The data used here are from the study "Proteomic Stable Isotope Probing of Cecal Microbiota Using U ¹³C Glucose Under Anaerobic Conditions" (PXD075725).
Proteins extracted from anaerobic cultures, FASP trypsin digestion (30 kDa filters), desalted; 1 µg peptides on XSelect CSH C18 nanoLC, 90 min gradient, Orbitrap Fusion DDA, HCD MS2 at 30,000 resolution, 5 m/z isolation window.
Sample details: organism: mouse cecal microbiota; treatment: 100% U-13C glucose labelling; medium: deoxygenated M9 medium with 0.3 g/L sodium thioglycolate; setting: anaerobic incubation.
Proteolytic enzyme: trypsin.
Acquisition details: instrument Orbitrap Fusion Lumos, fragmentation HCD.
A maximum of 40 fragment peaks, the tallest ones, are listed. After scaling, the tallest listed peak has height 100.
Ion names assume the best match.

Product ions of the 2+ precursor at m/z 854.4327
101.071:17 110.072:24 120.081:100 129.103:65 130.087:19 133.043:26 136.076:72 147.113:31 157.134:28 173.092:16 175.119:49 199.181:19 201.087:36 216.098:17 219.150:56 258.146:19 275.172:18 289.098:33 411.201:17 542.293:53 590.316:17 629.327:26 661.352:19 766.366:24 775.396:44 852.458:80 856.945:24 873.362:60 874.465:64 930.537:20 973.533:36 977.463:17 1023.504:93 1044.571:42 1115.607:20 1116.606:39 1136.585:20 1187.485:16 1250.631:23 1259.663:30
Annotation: 101.07 = immonium Q, 120.08 = immonium F, 129.10 = y1-H2O, 130.09 = y1-NH3, 147.11 = y1, 173.09 = a2, 201.09 = b2, 216.10 = int GSA, 258.15 = y2-NH3, 275.17 = y2, 590.32 = y5, 661.35 = y6, 775.40 = y7, 874.47 = y8, 973.53 = y9, 1044.57 = y10, 1115.61 = y11, 1259.66 = y13
Putative peptide: EAFTGSAAVVNASDIQK (confidence 0.99)
Modified residues: none
Theoretical neutral mass: 1706.8475 Da
Mass error: +1.9 ppm
Intensity explained: 43%
Bonds covered: 11 of 16
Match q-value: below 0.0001
Precursor neutral mass: 1706.851 Da
Stretches of unproven order: E1-A2, F3-T4, G5-S6, S13-I15
Likely interfering peptide: IGSQANIGSLSHGFYR, 2+, precursor 853.93. Ions: 175.12 = y1, 766.37 = y6, 1023.50 = y9, 1136.59 = y10, 1250.63 = y11